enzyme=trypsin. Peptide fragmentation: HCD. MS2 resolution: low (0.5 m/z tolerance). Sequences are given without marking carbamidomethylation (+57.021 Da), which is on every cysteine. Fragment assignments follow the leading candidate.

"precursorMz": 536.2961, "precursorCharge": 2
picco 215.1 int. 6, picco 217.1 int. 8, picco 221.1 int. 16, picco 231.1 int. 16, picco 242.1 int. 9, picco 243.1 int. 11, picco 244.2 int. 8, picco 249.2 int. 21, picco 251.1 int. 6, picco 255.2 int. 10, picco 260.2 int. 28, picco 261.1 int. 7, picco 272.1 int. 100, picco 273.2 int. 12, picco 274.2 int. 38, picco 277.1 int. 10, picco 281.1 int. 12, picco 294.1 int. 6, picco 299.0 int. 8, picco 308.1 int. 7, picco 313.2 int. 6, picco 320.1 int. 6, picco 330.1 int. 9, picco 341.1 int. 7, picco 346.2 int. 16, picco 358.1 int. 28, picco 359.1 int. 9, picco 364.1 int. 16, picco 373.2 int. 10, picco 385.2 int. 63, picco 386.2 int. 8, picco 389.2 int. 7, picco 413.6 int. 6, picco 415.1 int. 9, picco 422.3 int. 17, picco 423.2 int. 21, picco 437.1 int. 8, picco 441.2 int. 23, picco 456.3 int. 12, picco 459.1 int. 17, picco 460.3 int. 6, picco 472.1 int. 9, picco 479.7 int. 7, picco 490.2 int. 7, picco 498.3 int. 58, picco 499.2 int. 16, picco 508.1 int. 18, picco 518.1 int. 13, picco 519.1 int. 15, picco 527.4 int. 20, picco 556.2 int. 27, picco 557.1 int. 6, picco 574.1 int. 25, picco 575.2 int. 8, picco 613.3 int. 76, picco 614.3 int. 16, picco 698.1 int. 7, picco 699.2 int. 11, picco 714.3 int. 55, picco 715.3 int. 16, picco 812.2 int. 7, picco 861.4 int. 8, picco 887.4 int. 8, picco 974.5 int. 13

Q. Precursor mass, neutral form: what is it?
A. First m/z − 1.00728, then × 2: 1070.578 Da.

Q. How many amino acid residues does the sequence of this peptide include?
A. Number of residues: 9.

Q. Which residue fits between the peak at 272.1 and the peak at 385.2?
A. For a gap of 113.1, the match is leucine or isoleucine (L/I), with residue mass 113.1.

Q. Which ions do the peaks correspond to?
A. y2 = 272.1, y3 = 385.2, y4 = 498.3, y5 = 613.3, y6 = 714.3, y7 = 861.4, b3 = 358.1, b4 = 459.1, b5 = 574.1, b3-17 = 341.1, b4-18 = 441.2, b5-18 = 556.2, a3 = 330.1, precursor-18^2 = 527.4, b3 13C = 359.1, y3 13C = 386.2, b4 13C = 460.3, y4 13C = 499.2, b5 13C = 575.2, y5 13C = 614.3, y6 13C = 715.3

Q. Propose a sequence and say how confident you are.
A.
- (pyro)-QVFTDLLPR	0.99

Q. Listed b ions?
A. b3, b4 and b5.